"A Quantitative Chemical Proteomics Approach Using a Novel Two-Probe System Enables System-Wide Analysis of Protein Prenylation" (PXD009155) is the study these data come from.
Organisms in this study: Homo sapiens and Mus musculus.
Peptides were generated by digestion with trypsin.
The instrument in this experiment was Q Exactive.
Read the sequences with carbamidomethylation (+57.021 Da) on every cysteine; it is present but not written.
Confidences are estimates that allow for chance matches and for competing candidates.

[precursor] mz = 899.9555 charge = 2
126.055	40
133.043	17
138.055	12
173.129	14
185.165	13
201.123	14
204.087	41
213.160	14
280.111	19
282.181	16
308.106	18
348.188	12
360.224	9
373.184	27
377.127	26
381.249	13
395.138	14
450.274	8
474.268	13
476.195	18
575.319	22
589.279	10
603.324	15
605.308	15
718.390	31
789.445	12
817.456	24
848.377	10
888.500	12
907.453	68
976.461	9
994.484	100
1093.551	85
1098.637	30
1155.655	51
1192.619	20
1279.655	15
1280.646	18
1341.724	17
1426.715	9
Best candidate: LVCFSVVSPSSFENVK
Conf.: near certain, 99%
PTMs: only the fixed ones
Chemical formula: C81H127N19O25S
Calculated mass: 1797.8971 Da
Precursor error: -0.4 ppm
Interpreted peaks: 994.48 (y9) | 1093.55 (y10) | 907.45 (y8) | 377.13 (int. CFS-H2O) | 1192.62 (y11) | 280.11 (int. CF-CO) | 308.11 (int. CF) | 133.04 (Imm-C(cam)) | 1279.66 (y12) | 395.14 (int. CFS) | 213.16 (b2) | 185.17 (a2) | 589.28 (b5-H2O) | 1426.72 (y13) | 360.22 (y3)